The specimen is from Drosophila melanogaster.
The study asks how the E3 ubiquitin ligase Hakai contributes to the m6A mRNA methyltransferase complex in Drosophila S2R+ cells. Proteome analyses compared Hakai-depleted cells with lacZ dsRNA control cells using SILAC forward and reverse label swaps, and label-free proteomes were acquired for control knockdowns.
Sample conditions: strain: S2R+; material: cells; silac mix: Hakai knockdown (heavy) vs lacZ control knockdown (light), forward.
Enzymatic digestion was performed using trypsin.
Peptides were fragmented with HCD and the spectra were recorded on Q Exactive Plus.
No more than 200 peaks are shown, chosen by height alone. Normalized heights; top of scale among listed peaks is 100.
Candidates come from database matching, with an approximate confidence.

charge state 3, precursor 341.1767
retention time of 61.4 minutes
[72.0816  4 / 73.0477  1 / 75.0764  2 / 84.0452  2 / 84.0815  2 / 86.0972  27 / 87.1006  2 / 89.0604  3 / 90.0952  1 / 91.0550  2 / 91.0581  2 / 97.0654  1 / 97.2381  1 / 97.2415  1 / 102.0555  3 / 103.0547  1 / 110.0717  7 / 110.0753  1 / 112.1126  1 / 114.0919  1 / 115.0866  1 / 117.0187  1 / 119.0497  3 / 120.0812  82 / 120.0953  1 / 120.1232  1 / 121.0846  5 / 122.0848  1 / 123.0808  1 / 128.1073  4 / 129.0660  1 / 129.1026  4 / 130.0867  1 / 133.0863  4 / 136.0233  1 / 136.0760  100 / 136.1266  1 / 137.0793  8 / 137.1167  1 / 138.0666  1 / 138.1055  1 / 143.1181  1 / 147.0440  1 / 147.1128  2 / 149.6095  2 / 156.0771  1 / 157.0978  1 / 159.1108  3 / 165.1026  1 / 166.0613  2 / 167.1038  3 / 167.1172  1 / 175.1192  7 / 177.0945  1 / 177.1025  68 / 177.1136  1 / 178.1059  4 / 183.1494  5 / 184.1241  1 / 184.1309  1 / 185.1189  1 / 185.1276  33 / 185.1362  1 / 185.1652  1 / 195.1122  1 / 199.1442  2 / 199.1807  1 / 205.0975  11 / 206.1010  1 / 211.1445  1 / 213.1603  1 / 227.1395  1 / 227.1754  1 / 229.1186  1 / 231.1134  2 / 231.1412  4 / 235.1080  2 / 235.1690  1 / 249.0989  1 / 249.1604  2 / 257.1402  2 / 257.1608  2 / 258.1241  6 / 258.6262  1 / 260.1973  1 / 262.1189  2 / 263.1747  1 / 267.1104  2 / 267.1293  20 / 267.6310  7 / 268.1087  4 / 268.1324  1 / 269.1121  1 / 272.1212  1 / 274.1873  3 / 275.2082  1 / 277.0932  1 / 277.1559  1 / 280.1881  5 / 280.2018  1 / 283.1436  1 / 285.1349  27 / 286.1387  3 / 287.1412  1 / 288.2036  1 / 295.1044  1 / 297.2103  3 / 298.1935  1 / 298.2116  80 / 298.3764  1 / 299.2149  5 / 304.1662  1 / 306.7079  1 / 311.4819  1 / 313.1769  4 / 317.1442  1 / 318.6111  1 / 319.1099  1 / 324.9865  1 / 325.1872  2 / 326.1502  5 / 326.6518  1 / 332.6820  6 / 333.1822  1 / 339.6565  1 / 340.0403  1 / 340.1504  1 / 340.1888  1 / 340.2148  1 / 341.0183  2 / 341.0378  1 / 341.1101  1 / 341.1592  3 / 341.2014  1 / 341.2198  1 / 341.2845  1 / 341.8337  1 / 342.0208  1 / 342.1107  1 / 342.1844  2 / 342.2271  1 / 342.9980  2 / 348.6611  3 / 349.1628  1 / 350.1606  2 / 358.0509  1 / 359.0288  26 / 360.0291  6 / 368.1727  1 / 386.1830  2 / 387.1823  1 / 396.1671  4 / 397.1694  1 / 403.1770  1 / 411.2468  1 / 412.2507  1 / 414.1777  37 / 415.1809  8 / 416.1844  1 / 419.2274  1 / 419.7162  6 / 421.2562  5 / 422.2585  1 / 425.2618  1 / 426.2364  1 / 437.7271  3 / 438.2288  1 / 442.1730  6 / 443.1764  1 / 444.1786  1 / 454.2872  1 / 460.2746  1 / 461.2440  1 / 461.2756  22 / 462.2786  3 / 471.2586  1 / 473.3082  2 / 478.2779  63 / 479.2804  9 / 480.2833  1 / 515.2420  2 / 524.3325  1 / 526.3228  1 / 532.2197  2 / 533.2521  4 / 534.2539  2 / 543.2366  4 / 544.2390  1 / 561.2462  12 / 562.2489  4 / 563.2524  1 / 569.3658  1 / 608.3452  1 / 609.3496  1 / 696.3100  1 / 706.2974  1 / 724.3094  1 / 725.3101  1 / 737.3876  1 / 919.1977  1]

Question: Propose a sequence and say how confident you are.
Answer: FHEFYIR(+10.01)
Est. probability: 0.99
Also possible: n/a

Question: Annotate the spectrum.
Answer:
- Imm-E-H2O, 84.05
- Imm-L/I, 86.10
- Imm-L/I 13C, 87.10
- Imm-E, 102.06
- Imm-H, 110.07
- Imm-F, 120.08
- Imm-F 13C, 121.08
- Imm-Y, 136.08
- Imm-Y 13C, 137.08
- y2^2+, 149.61
- y1-H2O, 167.12
- y1, 185.13
- y3^2+, 231.14
- int HE-H2O, 249.10
- int YI-CO, 249.16
- a2, 257.14
- int HE, 267.11
- b4-H2O^2+, 272.12
- int YI, 277.16
- y2-H2O, 280.20
- b2, 285.13
- b2 13C, 286.14
- b2 13C2, 287.14
- y2, 298.21
- y2 13C, 299.21
- a3, 386.18
- b3-H2O, 396.17
- b3-H2O 13C, 397.17
- b3, 414.18
- b3 13C, 415.18
- b3 13C2, 416.18
- y6^2+, 437.73
- y6^2+ 13C, 438.23
- y3, 461.28
- y3 13C, 462.28
- a4, 533.25
- a4 13C, 534.25
- b4-H2O, 543.24
- b4-H2O 13C, 544.24
- b4, 561.25
- b4 13C, 562.25
- b4 13C2, 563.25
- y4, 608.35
- y4 13C, 609.35
- a5, 696.31
- b5-H2O, 706.30
- b5, 724.31
- b5 13C, 725.31
- y5, 737.39

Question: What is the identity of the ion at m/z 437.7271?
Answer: The m/z 437.7271 peak is y6^2+, meaning the last 6 residues (HEFYIR), charge 2+.

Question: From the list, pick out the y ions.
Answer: y1, y2, y3, y4, y5 and y6.

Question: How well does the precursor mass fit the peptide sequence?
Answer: The calculated value is m/z 341.1758, and the resulting error is +2.5 ppm.

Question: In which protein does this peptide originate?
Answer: Glutathione synthetase (Gss2, Q86B44), residues 298 to 304; it is shared, with other genes numbering 2.